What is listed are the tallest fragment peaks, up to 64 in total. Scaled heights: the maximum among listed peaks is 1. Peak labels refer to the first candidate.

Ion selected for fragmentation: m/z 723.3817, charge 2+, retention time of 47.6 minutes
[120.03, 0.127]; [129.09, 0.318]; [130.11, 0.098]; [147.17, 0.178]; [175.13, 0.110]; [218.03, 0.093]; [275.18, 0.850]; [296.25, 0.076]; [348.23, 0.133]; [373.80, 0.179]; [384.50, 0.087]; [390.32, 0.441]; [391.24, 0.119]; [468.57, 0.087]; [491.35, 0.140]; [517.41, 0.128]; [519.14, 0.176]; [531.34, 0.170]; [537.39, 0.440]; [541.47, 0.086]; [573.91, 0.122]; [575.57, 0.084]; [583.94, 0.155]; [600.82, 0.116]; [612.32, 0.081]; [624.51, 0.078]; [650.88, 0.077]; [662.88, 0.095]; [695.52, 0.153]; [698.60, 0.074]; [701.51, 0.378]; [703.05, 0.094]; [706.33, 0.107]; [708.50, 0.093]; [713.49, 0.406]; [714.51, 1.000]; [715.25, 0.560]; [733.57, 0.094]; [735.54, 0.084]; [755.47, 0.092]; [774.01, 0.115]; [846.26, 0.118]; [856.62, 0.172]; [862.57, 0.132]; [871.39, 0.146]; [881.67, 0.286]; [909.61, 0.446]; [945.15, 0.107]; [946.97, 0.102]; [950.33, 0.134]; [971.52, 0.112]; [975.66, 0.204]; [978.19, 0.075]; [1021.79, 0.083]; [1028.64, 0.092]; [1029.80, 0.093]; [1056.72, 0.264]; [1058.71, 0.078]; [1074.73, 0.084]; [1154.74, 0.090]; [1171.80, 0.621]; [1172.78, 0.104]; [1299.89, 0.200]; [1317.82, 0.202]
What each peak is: 129.09: a1 or y1-18 | 147.17: y1 | 275.18: y3 | 296.25: b3-17 | 390.32: y4 | 391.24: y4 M+1 | 519.14: y10(2+) | 537.39: y5 | 541.47: b5 | 612.32: b6 | 695.52: b7-18 | 713.49: b7 | 714.51: parent-18(2+) | 733.57: y7 | 909.61: b9 | 1028.64: a10 | 1056.72: b10 | 1154.74: b11-17 | 1171.80: b11 | 1172.78: b11 M+1 | 1299.89: b13
What it could be:
#1 RGVPMATPVFN(deam)GAK (very strong)
Modified residues: deamidation on N11
Formula: C64H104N18O18S
Residues whose order the peaks leave open: R1-P4, P8-V9, G12-A13

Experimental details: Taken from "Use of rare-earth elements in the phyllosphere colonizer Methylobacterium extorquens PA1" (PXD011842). The sample material stems from Methylorubrum extorquens PA1. The sample: strain: PA1; material: bacterial cells. Proteins were proteolysed with trypsin. Instrument and fragmentation method: Orbitrap Fusion, HCD. Low-resolution MS/MS; allow 0.5 m/z on fragment masses.